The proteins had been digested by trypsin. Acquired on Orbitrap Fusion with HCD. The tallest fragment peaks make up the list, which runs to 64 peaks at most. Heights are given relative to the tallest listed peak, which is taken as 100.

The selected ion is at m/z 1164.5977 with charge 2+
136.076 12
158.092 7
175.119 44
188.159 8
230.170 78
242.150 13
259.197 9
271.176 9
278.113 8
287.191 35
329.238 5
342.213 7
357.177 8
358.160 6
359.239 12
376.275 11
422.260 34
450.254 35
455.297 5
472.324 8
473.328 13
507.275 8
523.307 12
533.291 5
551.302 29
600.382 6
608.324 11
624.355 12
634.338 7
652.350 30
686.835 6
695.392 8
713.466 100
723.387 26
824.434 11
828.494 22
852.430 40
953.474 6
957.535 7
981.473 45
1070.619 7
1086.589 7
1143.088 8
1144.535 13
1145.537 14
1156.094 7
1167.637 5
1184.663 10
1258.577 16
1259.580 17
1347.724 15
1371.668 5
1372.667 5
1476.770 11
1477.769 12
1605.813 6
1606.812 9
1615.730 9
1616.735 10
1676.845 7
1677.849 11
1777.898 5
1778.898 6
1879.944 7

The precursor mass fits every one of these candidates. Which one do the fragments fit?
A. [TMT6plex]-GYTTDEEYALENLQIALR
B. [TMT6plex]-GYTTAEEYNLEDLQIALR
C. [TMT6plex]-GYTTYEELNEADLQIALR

B.

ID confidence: very high
Explained peaks: imm Y 136.08 | y1-NH3 158.09 | y1 175.12 | whole tag 230.17 | int(LQ) 242.15 | a1 259.20 | y2-NH3 271.18 | int(YN) 278.11 | b1 287.19 | y3-NH3 342.21 | int(NLE) 357.18 | int(LED) 358.16 | y3 359.24 | a2 422.26 | b2 450.25 | y4-NH3 455.30 | y4 472.32 | a3 523.31 | b3-H2O 533.29 | b3 551.30 | y5 600.38 | a4 624.36 | b4-H2O 634.34 | b4 652.35 | a5 695.39 | y6 713.47 | b5 723.39 | a6 824.43 | y7 828.49 | b6 852.43 | a7 953.47 | y8 957.54 | b7 981.47 | y9 1070.62 | b8 1144.54 | b8 13C 1145.54 | p-NH3++ 1156.09 | y10-NH3 1167.64 | y10 1184.66 | b9 1258.58 | b9 13C 1259.58 | y11 1347.72 | b10 1371.67 | b10 13C 1372.67 | y12 1476.77 | y12 13C 1477.77 | y13 1605.81 | y13 13C 1606.81 | b12 1615.73 | b12 13C 1616.74 | y14 1676.85 | y14 13C 1677.85 | y15 1777.90 | y15 13C 1778.90